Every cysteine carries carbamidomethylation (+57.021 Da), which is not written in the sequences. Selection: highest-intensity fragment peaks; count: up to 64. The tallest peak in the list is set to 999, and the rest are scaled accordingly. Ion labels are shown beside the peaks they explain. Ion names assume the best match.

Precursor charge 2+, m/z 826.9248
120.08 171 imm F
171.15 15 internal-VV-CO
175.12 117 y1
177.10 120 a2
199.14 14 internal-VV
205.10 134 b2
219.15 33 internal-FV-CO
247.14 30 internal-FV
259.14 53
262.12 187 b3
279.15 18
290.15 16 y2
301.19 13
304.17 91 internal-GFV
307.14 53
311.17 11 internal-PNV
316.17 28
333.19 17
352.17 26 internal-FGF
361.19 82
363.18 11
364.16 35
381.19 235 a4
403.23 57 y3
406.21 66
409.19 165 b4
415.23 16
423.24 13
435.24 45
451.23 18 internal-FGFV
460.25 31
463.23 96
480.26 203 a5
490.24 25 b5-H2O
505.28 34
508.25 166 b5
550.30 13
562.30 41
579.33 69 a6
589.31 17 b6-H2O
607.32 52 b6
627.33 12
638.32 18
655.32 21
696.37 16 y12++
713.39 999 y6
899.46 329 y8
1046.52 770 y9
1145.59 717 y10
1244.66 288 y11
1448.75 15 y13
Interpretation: GFGFVVFADPNVLDR (confidence 99%)
Monoisotopic mass: 1651.8358 Da
Mass error: -0.5 ppm
Share of listed intensity explained: 88%
Bonds covered: 10 of 14
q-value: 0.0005
Order not shown by the fragments: G1-F2, A8-D9, P10-V12

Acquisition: This one is from Nicotiana benthamiana. Experimental condition: material: leaf nuclear fractions and isolated Cajal bodies; extract: fluorescence-activated sorted nuclei and particles, crosslink reversed; method: label-free, Orbitrap Exploris 480, top20 HCD; pooled peak list. The digesting enzyme was trypsin. Fragment m/z values are singly charged equivalents where a charge could be assigned, and as recorded otherwise.